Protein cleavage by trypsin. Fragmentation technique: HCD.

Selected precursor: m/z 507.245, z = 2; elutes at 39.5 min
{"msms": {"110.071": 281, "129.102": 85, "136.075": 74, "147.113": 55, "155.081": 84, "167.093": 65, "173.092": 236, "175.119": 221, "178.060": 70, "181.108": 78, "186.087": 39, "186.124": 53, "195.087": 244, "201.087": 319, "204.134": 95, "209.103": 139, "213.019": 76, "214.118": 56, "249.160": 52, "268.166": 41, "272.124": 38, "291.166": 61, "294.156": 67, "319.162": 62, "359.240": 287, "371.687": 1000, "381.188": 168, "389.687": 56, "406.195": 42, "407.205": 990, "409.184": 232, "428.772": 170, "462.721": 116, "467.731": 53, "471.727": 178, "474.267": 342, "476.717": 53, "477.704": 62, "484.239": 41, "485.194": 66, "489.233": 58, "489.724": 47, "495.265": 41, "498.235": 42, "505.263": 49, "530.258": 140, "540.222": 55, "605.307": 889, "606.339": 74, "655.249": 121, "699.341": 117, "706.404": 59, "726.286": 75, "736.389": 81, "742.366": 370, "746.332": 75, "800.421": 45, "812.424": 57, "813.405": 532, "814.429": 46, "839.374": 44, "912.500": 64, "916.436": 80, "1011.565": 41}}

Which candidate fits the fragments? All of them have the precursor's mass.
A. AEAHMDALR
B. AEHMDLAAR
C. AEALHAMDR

Candidate A, AEAHMDALR. Matched b and y fragment ions: 16 for A, 6 for B and 9 for C.

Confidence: 99%
Fragment assignments: 371.69 [y6 2+] | 407.21 [y7 2+] | 605.31 [y5] | 813.41 [y7] | 742.37 [y6] | 474.27 [y4] | 201.09 [b2] | 359.24 [y3] | 110.07 [imm H] | 173.09 [a2] | 409.18 [b4] | 175.12 [y1] | 471.73 [y8 2+] | 381.19 [a4] | 209.10 [int(AH)] | 655.25 [b6] | 462.72 [y8-H2O 2+] | 181.11 [int(AH-CO)] | 726.29 [b7] | 540.22 [b5] | 839.37 [b8] | 498.24 [p-H2O 2+] | 272.12 [b3]